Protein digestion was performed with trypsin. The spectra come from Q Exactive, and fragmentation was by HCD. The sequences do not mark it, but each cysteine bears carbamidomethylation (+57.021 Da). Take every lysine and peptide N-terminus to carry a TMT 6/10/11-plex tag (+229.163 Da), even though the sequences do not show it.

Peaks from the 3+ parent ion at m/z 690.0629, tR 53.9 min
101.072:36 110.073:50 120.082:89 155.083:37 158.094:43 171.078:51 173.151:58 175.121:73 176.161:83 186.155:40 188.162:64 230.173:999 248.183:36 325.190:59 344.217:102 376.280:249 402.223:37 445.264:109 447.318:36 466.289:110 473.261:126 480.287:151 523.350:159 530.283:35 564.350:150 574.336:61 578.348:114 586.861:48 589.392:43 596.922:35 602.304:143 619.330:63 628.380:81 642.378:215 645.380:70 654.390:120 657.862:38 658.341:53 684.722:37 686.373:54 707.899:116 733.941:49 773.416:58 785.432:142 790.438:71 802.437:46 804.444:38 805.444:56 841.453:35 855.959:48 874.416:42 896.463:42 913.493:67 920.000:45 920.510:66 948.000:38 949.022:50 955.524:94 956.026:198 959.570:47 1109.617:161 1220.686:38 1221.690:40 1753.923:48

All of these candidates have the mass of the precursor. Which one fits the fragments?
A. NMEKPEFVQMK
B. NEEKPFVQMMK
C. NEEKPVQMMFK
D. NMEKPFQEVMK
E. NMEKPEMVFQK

C fits best. b and y ions with a match: 2 for A, 8 for B, 16 for C, 2 for D and 2 for E.

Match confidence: 0.99
Assigned peaks:
101.072 → Q immonium
120.082 → F immonium
230.173 → intact tag
325.190 → internal PVQ
344.217 → b1
376.280 → y1
445.264 → a2
473.261 → b2
480.287 → b4^2+
523.350 → y2
578.348 → b6^2+
602.304 → b3
642.378 → b7^2+
654.390 → y3
707.899 → b8^2+
733.941 → y8^2+
773.416 → b9^2+
785.432 → y4
896.463 → y5-NH3
913.493 → y5
959.570 → b4
1109.617 → y7